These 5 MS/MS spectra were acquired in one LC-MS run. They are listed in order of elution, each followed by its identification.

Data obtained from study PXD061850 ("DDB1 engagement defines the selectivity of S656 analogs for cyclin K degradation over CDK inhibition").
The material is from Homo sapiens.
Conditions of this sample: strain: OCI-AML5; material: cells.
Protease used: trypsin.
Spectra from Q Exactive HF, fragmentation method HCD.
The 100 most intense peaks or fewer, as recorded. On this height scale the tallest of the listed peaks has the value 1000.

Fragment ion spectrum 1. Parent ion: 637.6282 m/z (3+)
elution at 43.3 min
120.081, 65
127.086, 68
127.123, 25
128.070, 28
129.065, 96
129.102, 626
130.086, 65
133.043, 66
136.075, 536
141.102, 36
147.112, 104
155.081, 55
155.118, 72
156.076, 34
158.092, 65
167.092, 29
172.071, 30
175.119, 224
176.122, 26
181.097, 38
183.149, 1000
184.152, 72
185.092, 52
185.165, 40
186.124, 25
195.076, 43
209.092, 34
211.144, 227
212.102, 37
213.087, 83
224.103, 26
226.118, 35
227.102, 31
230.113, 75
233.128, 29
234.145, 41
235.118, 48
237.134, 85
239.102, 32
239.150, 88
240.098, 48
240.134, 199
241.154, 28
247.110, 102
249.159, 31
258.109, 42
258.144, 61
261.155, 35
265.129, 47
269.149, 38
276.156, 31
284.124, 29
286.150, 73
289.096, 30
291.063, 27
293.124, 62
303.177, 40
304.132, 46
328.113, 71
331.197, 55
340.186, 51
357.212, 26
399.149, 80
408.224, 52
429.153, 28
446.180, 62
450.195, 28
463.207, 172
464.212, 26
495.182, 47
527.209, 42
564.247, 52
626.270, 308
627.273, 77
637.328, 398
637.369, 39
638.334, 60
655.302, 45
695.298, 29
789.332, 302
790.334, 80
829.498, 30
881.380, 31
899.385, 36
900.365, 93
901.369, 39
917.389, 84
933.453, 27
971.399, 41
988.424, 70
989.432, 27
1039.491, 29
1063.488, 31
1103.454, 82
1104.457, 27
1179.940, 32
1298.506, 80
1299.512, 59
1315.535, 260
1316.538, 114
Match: [Delta:H(2)C(2)]-ALEQKPDDAQYYC[Carbamidomethyl]QR
Chance of being right: 90%
Theoretical neutral mass: 1909.8629 Da
Mass error: -0.0 ppm
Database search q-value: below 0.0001
Peaks accounted for: 133.043 immonium C(cam), 136.075 immonium Y, 158.092 y1-NH3, 175.119 y1, 176.122 y1 isotope, 183.149 a2, 184.152 a2 isotope, 185.092 int. PD-CO, 211.144 b2, 213.087 int. PD, 230.113 int. EQ-CO, 240.098 int. EQ-H2O, 258.109 int. EQ, 286.150 y2-NH3, 289.096 int. C[Carbamidomethyl]Q, 303.177 y2, 328.113 int. PDD, 340.186 b3, 399.149 int. PDDA, 446.180 y3-NH3, 463.207 y3, 464.212 y3 isotope, 527.209 int. PDDAQ, 626.270 y4, 627.273 y4 isotope, 789.332 y5, 790.334 y5 isotope, 900.365 y6-NH3, 901.369 y6-NH3 isotope, 917.389 y6, 971.399 y7-NH3, 988.424 y7, 989.432 y7 isotope, 1103.454 y8, 1104.457 y8 isotope, 1298.506 y10-NH3, 1299.512 y10-NH3 isotope, 1315.535 y10, 1316.538 y10 isotope

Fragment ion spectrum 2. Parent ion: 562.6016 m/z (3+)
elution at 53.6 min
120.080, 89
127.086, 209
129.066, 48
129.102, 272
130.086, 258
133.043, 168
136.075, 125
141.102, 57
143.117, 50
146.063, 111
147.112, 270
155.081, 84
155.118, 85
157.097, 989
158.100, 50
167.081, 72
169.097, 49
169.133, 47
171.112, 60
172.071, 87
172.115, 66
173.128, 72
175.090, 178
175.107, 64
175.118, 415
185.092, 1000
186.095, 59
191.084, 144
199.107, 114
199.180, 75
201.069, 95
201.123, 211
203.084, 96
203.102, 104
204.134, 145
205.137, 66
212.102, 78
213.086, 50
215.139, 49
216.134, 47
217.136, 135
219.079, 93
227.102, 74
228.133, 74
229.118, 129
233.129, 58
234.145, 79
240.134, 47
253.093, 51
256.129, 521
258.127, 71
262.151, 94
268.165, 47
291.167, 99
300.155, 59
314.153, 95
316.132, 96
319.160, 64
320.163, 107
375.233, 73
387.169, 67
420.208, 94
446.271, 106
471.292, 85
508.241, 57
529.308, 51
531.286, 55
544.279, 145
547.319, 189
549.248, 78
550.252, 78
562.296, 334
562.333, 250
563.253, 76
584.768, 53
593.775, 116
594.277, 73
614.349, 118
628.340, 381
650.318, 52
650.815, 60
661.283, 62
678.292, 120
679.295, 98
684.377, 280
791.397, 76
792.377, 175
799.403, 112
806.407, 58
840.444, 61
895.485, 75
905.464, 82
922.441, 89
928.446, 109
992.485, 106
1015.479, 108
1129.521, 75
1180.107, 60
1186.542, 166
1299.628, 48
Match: [Delta:H(2)C(2)]-SAAMLGNSEDHTALSR
Chance of being right: 85%
Theoretical neutral mass: 1684.7839 Da
Mass error: -0.5 ppm
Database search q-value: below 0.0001
Peaks accounted for: 143.117 int. LG-CO, 157.097 a2, 158.100 a2 isotope, 167.081 b2-H2O, 171.112 int. LG, 172.071 int. GN, 173.128 int. LS-CO, 175.090 int. AM-CO, 175.118 y1, 185.092 b2, 186.095 b2 isotope, 201.123 int. LS, 203.084 int. AM, 228.133 a3, 253.093 int. DH, 256.129 b3, 262.151 y2, 375.233 y3, 387.169 b4, 446.271 y4, 508.241 y9^2+, 529.308 y5-H2O, 547.319 y5, 584.768 y11-H2O^2+, 593.775 y11^2+, 594.277 y11^2+ isotope, 650.318 y12^2+, 650.815 y12^2+ isotope, 684.377 y6, 799.403 y7, 928.446 y8, 1015.479 y9, 1129.521 y10, 1186.542 y11, 1299.628 y12

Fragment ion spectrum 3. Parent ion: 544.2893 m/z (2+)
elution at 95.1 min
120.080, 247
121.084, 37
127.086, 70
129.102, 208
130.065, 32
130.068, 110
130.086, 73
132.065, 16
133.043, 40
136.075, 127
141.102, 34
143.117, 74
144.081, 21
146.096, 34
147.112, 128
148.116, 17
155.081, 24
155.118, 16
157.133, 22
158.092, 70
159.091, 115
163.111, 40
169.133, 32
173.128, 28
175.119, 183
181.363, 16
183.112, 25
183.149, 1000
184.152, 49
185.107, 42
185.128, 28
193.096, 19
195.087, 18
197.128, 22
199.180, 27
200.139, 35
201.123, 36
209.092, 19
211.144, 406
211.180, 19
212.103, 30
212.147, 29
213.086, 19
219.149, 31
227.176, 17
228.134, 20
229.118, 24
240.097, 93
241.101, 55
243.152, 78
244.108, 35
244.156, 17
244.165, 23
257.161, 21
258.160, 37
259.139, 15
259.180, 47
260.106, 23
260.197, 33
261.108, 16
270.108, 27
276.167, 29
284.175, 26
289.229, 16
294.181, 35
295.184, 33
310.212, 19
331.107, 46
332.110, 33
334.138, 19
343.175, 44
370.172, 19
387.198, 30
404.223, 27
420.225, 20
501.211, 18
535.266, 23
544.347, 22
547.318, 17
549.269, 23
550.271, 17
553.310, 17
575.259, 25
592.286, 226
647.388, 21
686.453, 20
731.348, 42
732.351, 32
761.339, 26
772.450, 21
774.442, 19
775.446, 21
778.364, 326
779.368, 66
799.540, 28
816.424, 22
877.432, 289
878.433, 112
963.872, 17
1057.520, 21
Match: [Delta:H(2)C(2)]-AIVWGMQTR
Chance of being right: 85%
Theoretical neutral mass: 1086.5644 Da
Mass error: -0.4 ppm
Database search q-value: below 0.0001
Peaks accounted for: 158.092 y1-NH3, 159.091 immonium W, 175.119 y1, 183.149 a2, 184.152 a2 isotope, 211.144 b2, 212.147 b2 isotope, 244.108 int. WG, 259.139 y2-NH3, 260.106 int. MQ, 276.167 y2, 310.212 b3, 343.175 int. VWG, 387.198 y3-NH3, 404.223 y3, 535.266 y4, 553.310 b5, 575.259 y5-NH3, 592.286 y5, 761.339 y6-NH3, 778.364 y6, 779.368 y6 isotope, 877.432 y7, 878.433 y7 isotope

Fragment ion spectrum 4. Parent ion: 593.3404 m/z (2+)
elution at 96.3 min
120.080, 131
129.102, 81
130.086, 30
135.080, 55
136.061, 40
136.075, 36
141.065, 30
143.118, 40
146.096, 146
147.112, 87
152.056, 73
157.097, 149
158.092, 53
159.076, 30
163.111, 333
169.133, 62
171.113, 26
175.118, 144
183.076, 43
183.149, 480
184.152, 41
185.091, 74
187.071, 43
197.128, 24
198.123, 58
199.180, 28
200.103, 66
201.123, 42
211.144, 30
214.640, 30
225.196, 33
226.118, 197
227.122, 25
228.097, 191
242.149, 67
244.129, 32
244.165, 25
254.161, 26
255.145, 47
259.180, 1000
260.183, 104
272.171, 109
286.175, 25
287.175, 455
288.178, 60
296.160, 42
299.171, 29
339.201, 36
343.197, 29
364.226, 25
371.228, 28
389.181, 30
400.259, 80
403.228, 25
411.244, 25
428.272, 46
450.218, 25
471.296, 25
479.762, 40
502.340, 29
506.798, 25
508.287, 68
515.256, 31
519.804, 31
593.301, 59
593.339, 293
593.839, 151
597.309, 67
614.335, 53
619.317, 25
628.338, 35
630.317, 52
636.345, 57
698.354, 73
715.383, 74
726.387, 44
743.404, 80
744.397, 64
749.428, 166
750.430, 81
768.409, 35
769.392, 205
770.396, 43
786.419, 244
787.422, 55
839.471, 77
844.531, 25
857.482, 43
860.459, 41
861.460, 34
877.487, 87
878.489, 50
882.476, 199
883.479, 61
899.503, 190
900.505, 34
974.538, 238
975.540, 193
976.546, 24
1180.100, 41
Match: [Delta:H(2)C(2)]-FLIATGERPR
Chance of being right: 85%
Theoretical neutral mass: 1184.6666 Da
Mass error: -0.3 ppm
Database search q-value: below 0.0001
Peaks accounted for: 120.080 immonium F, 141.065 int. TG-H2O, 146.096 a1, 158.092 y1-NH3, 159.076 int. TG, 175.118 y1, 187.071 int. GE, 254.161 y2-H2O, 255.145 y2-NH3, 259.180 a2, 260.183 a2 isotope, 272.171 y2, 286.175 int. IAT, 287.175 b2, 288.178 b2 isotope, 343.197 int. IATG, 400.259 b3, 411.244 y3-NH3, 428.272 y3, 471.296 b4, 506.798 y9^2+, 593.339 precursor^2+, 593.839 precursor^2+ isotope, 597.309 y5-NH3, 614.335 y5, 698.354 y6-NH3, 715.383 y6, 768.409 y7-H2O, 769.392 y7-NH3, 770.396 y7-NH3 isotope, 786.419 y7, 787.422 y7 isotope, 882.476 y8-NH3, 883.479 y8-NH3 isotope, 899.503 y8, 900.505 y8 isotope

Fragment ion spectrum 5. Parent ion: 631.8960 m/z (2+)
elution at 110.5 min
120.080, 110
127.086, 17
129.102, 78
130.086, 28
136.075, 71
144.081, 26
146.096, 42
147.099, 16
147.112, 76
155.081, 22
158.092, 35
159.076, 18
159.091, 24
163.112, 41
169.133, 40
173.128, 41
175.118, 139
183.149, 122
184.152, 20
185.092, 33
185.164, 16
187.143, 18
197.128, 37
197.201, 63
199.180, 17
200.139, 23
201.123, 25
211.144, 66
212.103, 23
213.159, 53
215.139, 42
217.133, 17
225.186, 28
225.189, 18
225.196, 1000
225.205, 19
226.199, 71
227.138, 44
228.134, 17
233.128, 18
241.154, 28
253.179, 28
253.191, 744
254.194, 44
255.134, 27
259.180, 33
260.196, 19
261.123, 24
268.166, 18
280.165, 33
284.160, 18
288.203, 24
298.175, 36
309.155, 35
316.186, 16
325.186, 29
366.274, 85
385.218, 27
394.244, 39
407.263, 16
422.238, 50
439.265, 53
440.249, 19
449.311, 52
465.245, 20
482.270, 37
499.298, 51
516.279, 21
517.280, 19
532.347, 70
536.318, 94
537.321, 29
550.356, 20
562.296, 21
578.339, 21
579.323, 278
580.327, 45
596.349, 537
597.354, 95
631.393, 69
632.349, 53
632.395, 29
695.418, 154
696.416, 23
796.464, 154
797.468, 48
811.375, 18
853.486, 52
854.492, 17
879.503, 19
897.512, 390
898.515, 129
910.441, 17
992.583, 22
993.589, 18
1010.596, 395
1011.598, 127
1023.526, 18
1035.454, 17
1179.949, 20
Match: [Delta:H(2)C(2)]-ILITTVPPNLR
Chance of being right: 85%
Theoretical neutral mass: 1261.7758 Da
Mass error: +1.3 ppm
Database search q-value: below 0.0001
Peaks accounted for: 158.092 y1-NH3, 169.133 int. VP-CO, 173.128 int. TV-CO, 175.118 y1, 187.143 int. IT-CO, 197.128 int. VP, 200.139 int. NL-CO, 201.123 int. TV, 212.103 int. PN, 215.139 int. IT, 225.196 a2, 226.199 a2 isotope, 228.134 int. NL, 253.191 b2, 254.194 b2 isotope, 280.165 int. TVP-H2O, 288.203 y2, 298.175 int. TVP, 309.155 int. PPN, 316.186 int. ITT, 325.186 int. PNL, 366.274 b3, 385.218 y3-NH3, 422.238 int. PPNL, 449.311 b4-H2O, 482.270 y4-NH3, 499.298 y4, 550.356 b5-H2O, 579.323 y5-NH3, 580.327 y5-NH3 isotope, 596.349 y5, 597.354 y5 isotope, 695.418 y6, 696.416 y6 isotope, 796.464 y7, 797.468 y7 isotope, 879.503 y8-H2O, 897.512 y8, 898.515 y8 isotope, 992.583 y9-H2O, 993.589 y9-H2O isotope, 1010.596 y9, 1011.598 y9 isotope